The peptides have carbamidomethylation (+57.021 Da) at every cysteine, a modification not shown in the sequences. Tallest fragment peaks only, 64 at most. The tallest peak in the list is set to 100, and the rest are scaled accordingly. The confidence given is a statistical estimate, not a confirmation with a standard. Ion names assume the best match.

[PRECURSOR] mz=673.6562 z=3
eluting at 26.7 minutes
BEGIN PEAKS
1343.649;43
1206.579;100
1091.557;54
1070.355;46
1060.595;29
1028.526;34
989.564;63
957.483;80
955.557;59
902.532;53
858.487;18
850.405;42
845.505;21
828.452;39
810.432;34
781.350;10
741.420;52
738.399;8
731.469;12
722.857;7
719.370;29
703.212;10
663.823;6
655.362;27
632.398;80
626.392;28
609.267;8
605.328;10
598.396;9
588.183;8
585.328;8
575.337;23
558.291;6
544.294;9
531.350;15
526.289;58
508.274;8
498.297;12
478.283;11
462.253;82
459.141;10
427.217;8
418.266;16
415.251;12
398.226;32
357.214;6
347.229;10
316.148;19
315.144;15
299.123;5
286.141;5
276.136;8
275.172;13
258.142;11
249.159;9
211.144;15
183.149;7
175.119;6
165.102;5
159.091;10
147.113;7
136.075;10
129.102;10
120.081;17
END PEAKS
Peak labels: 175.119 -> y1, 605.328 -> y5, 719.370 -> y6, 850.405 -> y7, 1091.557 -> y9, 1206.579 -> y10, 1343.649 -> y11, 722.857 -> y12²⁺, 276.136 -> b2, 120.081 -> Imm-F
Proposed sequence: FQEAVTHDQLMNTLSER - 99%
Chemical formula: C85H135N25O30S
Calculated mass: 2017.9527 Da
Precursor mass error: -3.0 ppm
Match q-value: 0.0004
Observed mass: 2017.947 Da
Residues whose order the peaks leave open: F1-Q2, E3-V5, Q9-L10, T13-E16
Probable second peptide in the scan: KIDGLVDSEASGNVTLATVK (3+, m/z 673.03): 147.113 -> y1, 347.229 -> y3, 357.214 -> b3, 418.266 -> y4, 531.350 -> y5, 626.392 -> b6, 632.398 -> y6, 731.469 -> y7, 741.420 -> b7, 828.452 -> b8, 902.532 -> y9, 989.564 -> y10, 1028.526 -> b10

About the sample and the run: The sample was taken from Polytomella sp. SAG 198.80. Sample details: strain: SAG 198.80; material: cells; medium: HBP medium with butyrate (1 gC/L); time: exponential growth phase. The peptides result from digestion with trypsin. Source instrument: Q Exactive HF.